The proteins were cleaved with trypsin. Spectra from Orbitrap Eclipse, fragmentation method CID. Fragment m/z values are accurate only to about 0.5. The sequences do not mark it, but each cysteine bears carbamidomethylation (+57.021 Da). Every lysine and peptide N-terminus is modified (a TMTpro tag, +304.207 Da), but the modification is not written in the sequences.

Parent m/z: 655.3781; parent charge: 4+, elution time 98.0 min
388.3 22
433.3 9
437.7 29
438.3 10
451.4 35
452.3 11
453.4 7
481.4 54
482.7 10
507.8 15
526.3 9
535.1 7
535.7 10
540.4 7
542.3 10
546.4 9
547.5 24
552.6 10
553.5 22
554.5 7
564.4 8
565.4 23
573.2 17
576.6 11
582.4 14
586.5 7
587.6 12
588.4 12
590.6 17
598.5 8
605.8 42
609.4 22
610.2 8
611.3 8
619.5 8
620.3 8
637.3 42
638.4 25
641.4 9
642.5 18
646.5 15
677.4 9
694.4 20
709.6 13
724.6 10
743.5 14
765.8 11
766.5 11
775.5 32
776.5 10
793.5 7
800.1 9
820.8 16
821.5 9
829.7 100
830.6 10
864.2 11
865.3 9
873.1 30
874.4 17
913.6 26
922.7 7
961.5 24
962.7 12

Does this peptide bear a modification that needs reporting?
No modification to report.

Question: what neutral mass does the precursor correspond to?
The expression (m/z − 1.00728) × 4 evaluates to 2617.483 Da.

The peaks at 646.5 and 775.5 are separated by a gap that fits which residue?
The gap amounts to 129.0; the matching residue is glutamate (E) at residue mass 129.0.

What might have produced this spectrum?
ELVEVSPLENAIQVVENK
How sure: 0.99

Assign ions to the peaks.
451.4  y1
452.3  y1 iso1
481.4  b6++
565.4  y2
586.5  b8++
646.5  b3
677.4  y3-NH3
694.4  y3
724.6  y10++
743.5  b11++
775.5  b4
793.5  y4
800.1  b12++
829.7  y12++
864.2  b13++ or y13-H2O++
873.1  y13++
913.6  b14++ or y14-H2O++
922.7  y14++
961.5  b6

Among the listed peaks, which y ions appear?
y1, y2, y3, y4, y10, y12, y13 and y14.

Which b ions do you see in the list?
b3, b4, b6, b8, b11 and b12.